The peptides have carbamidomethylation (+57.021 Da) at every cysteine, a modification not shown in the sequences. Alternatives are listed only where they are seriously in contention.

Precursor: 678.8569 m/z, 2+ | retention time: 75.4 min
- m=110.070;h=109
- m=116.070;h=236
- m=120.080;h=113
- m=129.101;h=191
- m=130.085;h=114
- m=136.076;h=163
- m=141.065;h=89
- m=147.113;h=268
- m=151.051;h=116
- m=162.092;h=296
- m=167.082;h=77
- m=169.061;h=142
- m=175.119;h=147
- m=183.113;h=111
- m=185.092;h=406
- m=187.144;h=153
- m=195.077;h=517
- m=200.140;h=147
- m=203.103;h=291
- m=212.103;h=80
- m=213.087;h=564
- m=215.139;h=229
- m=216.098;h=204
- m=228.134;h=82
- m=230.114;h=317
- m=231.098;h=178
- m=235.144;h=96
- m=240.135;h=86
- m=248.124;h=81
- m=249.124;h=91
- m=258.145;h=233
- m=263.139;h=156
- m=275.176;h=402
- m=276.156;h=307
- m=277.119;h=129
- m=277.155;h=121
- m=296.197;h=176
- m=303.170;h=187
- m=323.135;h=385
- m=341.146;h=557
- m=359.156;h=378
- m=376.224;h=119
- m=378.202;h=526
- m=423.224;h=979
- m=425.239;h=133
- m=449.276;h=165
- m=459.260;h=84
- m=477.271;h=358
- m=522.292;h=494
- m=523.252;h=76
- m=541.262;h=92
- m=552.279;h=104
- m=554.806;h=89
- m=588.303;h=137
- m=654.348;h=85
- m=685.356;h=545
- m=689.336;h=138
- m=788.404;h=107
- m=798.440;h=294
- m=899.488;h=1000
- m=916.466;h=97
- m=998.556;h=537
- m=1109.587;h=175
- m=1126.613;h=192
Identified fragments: 147.113 = y1, 276.156 = y2, 423.224 = y3, 522.292 = y4, 685.356 = y5, 798.440 = y6, 899.488 = y7, 998.556 = y8, 1126.613 = y9, 231.098 = b2, 359.156 = b3, 129.101 = y1-H2O, 130.085 = y1-NH3, 258.145 = y2-H2O, 1109.587 = y9-NH3, 554.806 = y9-H2O++, 213.087 = b2-H2O, 341.146 = b3-H2O, 541.262 = b5-H2O, 654.348 = b6-H2O, 116.070 = a1, 203.103 = a2, 187.144 = int. TL-CO, 200.140 = int. QV-CO, 215.139 = int. TL, 216.098 = int. SQ, 228.134 = int. QV, 235.144 = int. YV-CO, 249.124 = int. FE-CO, 263.139 = int. YV, 277.119 = int. FE, 277.155 = int. LY, 376.224 = int. LYV, 378.202 = int. TLY, 477.271 = int. VTLY, 120.080 = immonium F, 136.076 = immonium Y
Rank 1: [+42.0106]-TSQVTLYVFEK - secure, 99%
Formula: C63H97N13O20
Precursor error: +1.4 ppm
Intensity explained: 69%
Source protein: Myelin protein P0 (MPZ, P25189)
Position in protein: 139-149
Precursor neutral mass: 1355.699 Da
Order taken from the database: T1-S2

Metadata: Sample origin: Homo sapiens. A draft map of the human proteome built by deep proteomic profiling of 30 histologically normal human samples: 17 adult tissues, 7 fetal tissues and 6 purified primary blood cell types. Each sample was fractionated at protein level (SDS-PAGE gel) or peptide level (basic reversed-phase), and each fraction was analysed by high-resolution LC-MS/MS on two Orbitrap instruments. Conditions of this sample: clinical group: histologically normal; time: adult; material: spinal cord; extract: SDS-PAGE gel protein fractionation; method: gel fractionation, LTQ Orbitrap Elite; fraction: 17. Proteins were cut into peptides with trypsin. The fragmentation method was HCD.